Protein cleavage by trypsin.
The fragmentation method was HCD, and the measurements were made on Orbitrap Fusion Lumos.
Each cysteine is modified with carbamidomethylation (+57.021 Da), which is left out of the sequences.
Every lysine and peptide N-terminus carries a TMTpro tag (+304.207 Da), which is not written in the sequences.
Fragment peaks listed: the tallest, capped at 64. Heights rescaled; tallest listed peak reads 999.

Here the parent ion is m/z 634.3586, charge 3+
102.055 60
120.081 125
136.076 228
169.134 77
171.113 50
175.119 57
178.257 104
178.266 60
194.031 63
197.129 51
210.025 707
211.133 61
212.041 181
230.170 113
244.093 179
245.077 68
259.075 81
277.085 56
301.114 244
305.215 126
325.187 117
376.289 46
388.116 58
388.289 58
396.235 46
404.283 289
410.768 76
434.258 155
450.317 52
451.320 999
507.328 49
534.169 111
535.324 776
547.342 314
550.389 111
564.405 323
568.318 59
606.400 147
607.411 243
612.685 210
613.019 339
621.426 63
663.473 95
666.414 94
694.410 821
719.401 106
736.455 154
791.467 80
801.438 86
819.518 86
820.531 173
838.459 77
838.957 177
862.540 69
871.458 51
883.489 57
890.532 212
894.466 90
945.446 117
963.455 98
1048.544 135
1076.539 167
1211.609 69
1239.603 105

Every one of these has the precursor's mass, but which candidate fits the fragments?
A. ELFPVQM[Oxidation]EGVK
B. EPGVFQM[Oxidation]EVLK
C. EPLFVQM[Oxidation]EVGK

The answer is A, ELFPVQM[Oxidation]EGVK.

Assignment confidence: very likely
Explained peaks: immonium E = 102.055; immonium F = 120.081; intact tag = 305.215; internal PVQ = 325.187; b1 = 434.258; y1 = 451.320; b2 = 547.342; y2 = 550.389; y3 = 607.411; a3 = 666.414; b3 = 694.410; y4 = 736.455; b4 = 791.467; a5 = 862.540; y5 = 883.489; b5 = 890.532